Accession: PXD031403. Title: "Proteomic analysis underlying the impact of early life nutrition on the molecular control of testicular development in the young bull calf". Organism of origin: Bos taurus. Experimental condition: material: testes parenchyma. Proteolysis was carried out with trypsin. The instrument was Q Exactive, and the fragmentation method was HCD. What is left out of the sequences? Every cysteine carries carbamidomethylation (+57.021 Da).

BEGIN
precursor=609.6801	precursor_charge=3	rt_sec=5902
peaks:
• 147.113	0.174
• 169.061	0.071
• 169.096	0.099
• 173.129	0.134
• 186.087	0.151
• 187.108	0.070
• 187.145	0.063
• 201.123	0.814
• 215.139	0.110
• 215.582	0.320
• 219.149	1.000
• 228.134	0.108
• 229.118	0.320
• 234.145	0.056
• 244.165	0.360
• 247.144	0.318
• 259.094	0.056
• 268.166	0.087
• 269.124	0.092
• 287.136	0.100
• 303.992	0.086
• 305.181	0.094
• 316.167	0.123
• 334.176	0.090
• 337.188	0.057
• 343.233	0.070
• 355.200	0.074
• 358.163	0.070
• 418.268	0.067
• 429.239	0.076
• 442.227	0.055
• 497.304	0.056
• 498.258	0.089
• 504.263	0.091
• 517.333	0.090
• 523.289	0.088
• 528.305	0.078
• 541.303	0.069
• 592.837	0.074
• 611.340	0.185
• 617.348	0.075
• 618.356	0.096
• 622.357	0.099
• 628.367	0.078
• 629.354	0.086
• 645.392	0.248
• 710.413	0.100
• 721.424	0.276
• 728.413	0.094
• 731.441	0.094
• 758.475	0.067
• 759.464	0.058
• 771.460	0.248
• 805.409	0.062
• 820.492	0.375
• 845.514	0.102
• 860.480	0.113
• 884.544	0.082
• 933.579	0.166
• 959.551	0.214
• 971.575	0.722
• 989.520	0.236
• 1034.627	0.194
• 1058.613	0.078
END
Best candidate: VEPAVSSVVNSIQVLASK (99%)
Error: +1.9 ppm
Explained intensity: 26%
Bonds covered: 11 of 17
Neutral mass: 1826.018 Da
Order not fixed by the main ion series: V1-E2, P3-V8
Ions assigned: 147.113 y1 | 234.145 y2 | 305.181 y3 | 418.268 y4 | 517.333 y5 | 645.392 y6 | 758.475 y7 | 845.514 y8 | 959.551 y9 | 1058.613 y10 | 229.118 b2 | 628.367 y6-NH3 | 201.123 a2 | 268.166 int PAV | 355.200 int PAVS | 442.227 int PAVSS
Looks chimeric with: FVSISDLLVPK (2+), giving 244.165 y2 | 247.144 b2 | 334.176 b3 | 343.233 y3 | 771.460 y7 | 884.544 y8 | 971.575 y9